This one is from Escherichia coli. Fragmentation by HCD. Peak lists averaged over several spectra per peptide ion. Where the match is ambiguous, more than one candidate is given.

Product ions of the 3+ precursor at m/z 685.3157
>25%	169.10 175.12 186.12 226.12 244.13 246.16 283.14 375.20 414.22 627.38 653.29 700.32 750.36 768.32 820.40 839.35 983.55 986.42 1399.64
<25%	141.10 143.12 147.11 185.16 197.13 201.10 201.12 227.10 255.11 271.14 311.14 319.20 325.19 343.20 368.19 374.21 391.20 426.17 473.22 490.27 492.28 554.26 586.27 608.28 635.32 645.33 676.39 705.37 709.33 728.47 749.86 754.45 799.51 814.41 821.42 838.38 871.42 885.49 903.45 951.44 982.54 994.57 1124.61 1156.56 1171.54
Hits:
1. YFDKVPM[Oxidation]K[Carbamyl]FADYDEAR (confidence 98%)
Modified residues: oxidation on M7 and carbamylation on K8; Theoretical neutral mass: 2052.9251 Da; Explained intensity: 37%; Bond coverage: 10 of 15; From protein: 2,3,4,5-tetrahydropyridine-2,6-dicarboxylate N-succinyltransferase (dapD, P0A9D8); Protein's organism: Escherichia coli; Order not shown by the fragments: Y1-F2, V5-K8, Y12-D13
Peak assignments:
y1: 175.12
y2: 246.16
a2: 283.14
b2: 311.14
internal DKV: 343.20
y3: 375.20
internal FDK: 391.20
b3: 426.17
internal FDKV: 490.27
b4: 554.26
b5-H2O: 635.32
y5: 653.29
y6: 768.32
y7: 839.35
y8: 986.42